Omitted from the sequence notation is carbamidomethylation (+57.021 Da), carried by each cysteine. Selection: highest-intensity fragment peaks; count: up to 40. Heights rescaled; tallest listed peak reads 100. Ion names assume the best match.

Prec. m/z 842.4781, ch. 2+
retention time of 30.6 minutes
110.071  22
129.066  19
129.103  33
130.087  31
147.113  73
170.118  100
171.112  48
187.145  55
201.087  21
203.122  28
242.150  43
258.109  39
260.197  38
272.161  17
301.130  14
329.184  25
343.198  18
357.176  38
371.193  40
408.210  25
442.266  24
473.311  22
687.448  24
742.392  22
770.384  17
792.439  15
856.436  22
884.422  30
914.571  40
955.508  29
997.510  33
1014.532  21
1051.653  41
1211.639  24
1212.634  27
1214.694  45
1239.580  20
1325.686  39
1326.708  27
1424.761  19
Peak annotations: 110.071 Imm-H, 129.066 GA internal, 129.103 y1-H2O, 130.087 y1-NH3, 147.113 y1, 171.112 b2, 201.087 AE internal, 242.150 b3, 258.109 GAE internal, 260.197 y2, 301.130 YH internal, 329.184 K[hydroxyisobutyryl]N internal, 343.198 a4, 357.176 GAEV internal, 371.193 b4, 442.266 NLK[hydroxyisobutyryl] internal, 473.311 y4, 687.448 y5, 742.392 a7, 770.384 b7, 856.436 a8, 884.422 b8, 914.571 y7, 997.510 b9, 1211.639 b10, 1212.634 b10 isotope, 1214.694 y9, 1325.686 b11, 1424.761 b12
Suggested sequence: IGAEVYHNLK[hydroxyisobutyryl]NVIK
Assignment confidence: fairly high, 90%
Theoretical neutral mass: 1682.9356 Da
Precursor error: +3.6 ppm

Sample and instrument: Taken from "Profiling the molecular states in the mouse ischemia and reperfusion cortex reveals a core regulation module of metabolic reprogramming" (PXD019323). Organism(s): Mus musculus. Proteolysis was carried out with trypsin. Spectra were acquired by HCD fragmentation; the instrument was Q Exactive Plus.